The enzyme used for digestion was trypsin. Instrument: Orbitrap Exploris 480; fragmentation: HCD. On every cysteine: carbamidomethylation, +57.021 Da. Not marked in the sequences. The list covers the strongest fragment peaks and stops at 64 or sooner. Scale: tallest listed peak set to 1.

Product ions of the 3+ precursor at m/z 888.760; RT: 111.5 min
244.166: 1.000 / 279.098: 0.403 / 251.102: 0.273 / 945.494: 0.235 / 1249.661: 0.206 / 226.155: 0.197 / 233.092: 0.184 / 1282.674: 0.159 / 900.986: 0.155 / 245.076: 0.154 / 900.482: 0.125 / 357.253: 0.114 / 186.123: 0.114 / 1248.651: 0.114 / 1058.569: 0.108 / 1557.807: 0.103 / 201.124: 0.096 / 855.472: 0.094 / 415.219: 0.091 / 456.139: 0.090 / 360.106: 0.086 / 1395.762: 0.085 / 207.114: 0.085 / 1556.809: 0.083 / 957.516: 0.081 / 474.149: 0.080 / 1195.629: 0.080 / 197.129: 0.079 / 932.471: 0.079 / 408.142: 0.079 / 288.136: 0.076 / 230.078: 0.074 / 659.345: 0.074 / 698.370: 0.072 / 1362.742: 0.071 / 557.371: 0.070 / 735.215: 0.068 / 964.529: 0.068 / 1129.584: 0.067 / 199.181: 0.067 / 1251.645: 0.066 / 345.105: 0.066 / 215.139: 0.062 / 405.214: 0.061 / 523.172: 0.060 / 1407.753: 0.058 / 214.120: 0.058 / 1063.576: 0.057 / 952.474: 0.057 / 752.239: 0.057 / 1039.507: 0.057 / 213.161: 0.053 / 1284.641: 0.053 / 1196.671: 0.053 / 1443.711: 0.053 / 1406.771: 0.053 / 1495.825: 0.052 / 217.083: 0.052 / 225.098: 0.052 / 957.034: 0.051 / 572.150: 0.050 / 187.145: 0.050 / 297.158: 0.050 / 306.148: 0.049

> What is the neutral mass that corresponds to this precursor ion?
A neutral mass of 2663.258 Da follows from (m/z − 1.00728) × 3.

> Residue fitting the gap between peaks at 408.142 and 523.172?
Delta = 115.030; match: aspartate (D) (residue mass 115.027).

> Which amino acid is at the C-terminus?
Lysine, i.e. K.

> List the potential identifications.
YDEDNDIGTFVISHIGSEDSLLPK
Conf.: very strong, 99%
Other candidates: none close

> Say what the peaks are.
int. IS 201.124, int. VI 213.161, int. SE 217.083, int. SH 225.098, y(2)-H2O 226.155, int. DN 230.078, y(2) 244.166, int. DE 245.076, a(2) 251.102, b(2) 279.098, int. GTF-H2O 288.136, int. GTF 306.148, int. DND 345.105, y(3) 357.253, int. DED 360.106, int. GTFV 405.214, b(3) 408.142, int. DEDN 474.149, b(4) 523.172, y(5) 557.371, y(13)++ 698.370, b(6)-NH3 735.215, b(6) 752.239, y(17)++ 900.482, y(17)++ isotope 900.986, y(9) 945.494, y(18)++ 957.034, y(10) 1058.569, y(11) 1195.629, y(12) 1282.674, y(13) 1395.762